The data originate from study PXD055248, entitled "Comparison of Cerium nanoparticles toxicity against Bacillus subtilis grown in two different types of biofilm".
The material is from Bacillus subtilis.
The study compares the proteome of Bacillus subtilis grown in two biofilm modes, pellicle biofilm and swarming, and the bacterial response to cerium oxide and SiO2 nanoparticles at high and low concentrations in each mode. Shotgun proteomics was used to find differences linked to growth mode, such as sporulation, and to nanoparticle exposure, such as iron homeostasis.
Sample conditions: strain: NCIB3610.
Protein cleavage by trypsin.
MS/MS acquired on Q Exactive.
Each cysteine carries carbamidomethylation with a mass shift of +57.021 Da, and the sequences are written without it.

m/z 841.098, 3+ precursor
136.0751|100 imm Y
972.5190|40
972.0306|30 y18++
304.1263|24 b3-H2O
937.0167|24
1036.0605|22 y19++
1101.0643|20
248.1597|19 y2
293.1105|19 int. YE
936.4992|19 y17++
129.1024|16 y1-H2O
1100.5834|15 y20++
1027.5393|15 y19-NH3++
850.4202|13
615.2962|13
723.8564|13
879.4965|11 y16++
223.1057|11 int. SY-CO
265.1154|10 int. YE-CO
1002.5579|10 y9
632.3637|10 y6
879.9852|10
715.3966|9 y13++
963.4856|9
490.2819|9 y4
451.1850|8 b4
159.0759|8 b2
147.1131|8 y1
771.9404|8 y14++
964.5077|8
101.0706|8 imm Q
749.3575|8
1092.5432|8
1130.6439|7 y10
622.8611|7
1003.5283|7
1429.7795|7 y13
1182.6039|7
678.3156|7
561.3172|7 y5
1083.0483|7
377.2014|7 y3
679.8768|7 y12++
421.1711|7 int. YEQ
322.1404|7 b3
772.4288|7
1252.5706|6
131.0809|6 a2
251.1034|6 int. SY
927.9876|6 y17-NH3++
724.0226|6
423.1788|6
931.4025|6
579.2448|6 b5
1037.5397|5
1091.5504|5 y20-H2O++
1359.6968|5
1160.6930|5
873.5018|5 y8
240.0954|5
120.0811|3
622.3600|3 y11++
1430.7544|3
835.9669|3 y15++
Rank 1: ASYEQANSQLADLKEQLAALETK
Assignment confidence: 0.99
Chemical formula: C108H177N29O40; Intensity explained: 65%; Bond coverage: 20 of 22; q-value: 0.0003; Protein match: Protein LiaH (liaH, O32201); Protein positions: 105-127; Species: Bacillus subtilis; Observed mass: 2520.272 Da; Order not fixed by the main ion series: A1-S2, Q16-L17